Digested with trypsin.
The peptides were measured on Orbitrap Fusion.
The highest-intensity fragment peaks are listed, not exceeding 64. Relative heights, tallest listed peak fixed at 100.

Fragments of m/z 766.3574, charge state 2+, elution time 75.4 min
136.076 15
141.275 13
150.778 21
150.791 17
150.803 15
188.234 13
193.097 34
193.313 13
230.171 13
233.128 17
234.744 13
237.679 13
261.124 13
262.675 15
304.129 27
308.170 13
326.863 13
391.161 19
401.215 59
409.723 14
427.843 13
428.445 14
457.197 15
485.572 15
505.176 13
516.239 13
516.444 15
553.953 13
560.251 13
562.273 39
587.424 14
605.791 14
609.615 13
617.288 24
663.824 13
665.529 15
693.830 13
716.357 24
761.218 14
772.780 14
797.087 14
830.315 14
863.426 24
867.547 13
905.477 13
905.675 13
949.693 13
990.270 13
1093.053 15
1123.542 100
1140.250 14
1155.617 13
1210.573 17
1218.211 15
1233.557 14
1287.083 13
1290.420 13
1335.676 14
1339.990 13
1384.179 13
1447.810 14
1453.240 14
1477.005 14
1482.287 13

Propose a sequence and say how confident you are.
GYTSPYFVTDPER, secure

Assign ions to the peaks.
1123.542 [y9] | 401.215 [y3] | 562.273 [y9++] | 193.097 [a2] | 304.129 [b3-H2O] | 617.288 [y5] | 716.357 [y6] | 863.426 [y7] | 391.161 [b4-H2O] | 1210.573 [y10] | 136.076 [Imm-Y] | 605.791 [y10++] | 516.239 [y4]

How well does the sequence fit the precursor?
m/z calculated: 766.3568. Resulting error: +0.8 ppm.